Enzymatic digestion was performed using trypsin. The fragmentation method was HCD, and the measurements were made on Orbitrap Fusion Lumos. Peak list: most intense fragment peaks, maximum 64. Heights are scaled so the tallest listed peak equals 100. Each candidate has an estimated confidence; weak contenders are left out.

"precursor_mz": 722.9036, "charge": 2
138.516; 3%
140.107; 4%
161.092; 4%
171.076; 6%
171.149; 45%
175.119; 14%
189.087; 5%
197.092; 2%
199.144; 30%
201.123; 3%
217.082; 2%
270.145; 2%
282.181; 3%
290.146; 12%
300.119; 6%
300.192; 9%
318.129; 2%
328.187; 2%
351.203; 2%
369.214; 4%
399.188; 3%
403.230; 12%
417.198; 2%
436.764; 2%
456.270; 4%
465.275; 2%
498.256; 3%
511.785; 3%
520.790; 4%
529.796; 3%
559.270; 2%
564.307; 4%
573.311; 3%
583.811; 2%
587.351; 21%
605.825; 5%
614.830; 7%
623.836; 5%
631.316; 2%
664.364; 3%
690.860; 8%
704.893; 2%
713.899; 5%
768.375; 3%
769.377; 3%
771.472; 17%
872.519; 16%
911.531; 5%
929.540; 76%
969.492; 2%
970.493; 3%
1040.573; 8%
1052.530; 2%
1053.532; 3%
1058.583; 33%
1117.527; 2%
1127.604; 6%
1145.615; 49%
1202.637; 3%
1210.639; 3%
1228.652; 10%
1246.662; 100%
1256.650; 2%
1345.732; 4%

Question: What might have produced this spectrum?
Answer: VVTSEGTK[+56.0262]K[+56.0262]LDR
ID confidence: 0.90

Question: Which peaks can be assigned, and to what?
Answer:
161.092 → internal-TS-CO
171.076 → internal-TS-H2O
171.149 → a2
175.119 → y1
189.087 → internal-TS
199.144 → b2
201.123 → internal-VT
217.082 → internal-SE
282.181 → b3-H2O
290.146 → y2
300.119 → internal-TSE-H2O
300.192 → b3
318.129 → internal-TSE
369.214 → b4-H2O
403.230 → y3
417.198 → internal-VTSE
436.764 → y6 2+
456.270 → y7-H2O 2+
465.275 → y7 2+
498.256 → b5-H2O
520.790 → y8-H2O 2+
529.796 → y8 2+
564.307 → y9-H2O 2+
573.311 → y9 2+
587.351 → y4
614.830 → y10-H2O 2+
623.836 → y10 2+
664.364 → y11-H2O 2+
713.899 → precursor-H2O 2+
771.472 → y5
872.519 → y6
911.531 → y7-H2O
929.540 → y7
1040.573 → y8-H2O
1058.583 → y8
1127.604 → y9-H2O
1145.615 → y9
1228.652 → y10-H2O
1246.662 → y10
1345.732 → y11

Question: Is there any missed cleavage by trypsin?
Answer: None.

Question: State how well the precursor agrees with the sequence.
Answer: Taking 722.9039 as the calculated m/z, the error equals -0.5 ppm.

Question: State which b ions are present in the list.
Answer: b2 and b3.

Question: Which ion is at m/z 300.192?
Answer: The signal at m/z 300.192 is annotated b3: the first 3 residues (VVT), charge 1+.